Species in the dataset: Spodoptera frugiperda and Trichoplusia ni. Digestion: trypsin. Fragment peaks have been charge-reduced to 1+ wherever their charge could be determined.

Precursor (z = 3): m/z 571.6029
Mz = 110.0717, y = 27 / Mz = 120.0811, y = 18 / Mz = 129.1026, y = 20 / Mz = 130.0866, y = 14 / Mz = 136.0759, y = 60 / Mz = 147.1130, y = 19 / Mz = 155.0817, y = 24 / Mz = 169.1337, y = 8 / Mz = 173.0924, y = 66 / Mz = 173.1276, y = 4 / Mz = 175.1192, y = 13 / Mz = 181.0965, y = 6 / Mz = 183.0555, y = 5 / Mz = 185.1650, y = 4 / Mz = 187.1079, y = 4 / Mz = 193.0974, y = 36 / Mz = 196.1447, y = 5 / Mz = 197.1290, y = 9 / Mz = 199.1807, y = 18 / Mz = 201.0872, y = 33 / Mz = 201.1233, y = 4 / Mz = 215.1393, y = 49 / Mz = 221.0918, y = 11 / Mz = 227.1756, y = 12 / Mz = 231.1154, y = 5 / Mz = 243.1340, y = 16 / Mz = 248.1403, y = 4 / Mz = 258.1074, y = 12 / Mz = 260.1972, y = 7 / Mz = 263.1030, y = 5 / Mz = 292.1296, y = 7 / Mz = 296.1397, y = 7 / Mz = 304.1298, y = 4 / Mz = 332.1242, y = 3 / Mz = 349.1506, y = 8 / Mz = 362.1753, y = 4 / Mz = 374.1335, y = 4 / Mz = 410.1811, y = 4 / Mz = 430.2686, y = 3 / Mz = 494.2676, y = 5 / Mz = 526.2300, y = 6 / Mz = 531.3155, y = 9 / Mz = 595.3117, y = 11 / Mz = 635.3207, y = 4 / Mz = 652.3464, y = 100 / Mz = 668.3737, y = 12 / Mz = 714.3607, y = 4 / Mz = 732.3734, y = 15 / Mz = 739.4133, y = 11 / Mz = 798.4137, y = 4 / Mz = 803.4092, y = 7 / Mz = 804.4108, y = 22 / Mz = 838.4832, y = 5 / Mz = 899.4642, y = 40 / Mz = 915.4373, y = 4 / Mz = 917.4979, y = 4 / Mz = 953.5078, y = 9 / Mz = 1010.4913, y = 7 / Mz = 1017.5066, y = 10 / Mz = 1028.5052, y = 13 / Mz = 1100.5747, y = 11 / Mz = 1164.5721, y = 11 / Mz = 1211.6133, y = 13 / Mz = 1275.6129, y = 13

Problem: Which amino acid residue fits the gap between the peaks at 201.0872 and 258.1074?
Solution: For a gap of 57.0202, the match is glycine (G), with residue mass 57.0215.

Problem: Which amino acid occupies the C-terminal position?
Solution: Lysine, i.e. K.

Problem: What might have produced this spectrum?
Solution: AEGYQFDVAHTSM(+15.99)LK
Estimated probability: 99%
Could also be: -

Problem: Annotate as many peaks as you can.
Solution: 147.1130 -> y1; 260.1972 -> y2; 494.2676 -> y4; 595.3117 -> y5; 732.3734 -> y6; 803.4092 -> y7; 1017.5066 -> y9; 1164.5721 -> y10; 201.0872 -> b2; 258.1074 -> b3; 129.1026 -> y1-18; 130.0866 -> y1-17; 430.2686 -> y4-64; 531.3155 -> y5-64; 668.3737 -> y6-64; 714.3607 -> y6-18; 739.4133 -> y7-64; 838.4832 -> y8-64; 953.5078 -> y9-64; 1100.5747 -> y10-64; 1275.6129 -> y11-17; 173.0924 -> a2; 349.1506 -> int(GYQ); 110.0717 -> immonium H; 120.0811 -> immonium F; 136.0759 -> immonium Y

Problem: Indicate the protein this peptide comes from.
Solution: Phosphoglycerate mutase (LOC118274617, A0A9R0DCG6, Spodoptera frugiperda), residues 48 to 62; it is shared, with other genes numbering 1.

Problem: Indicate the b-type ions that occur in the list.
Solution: b2 and b3.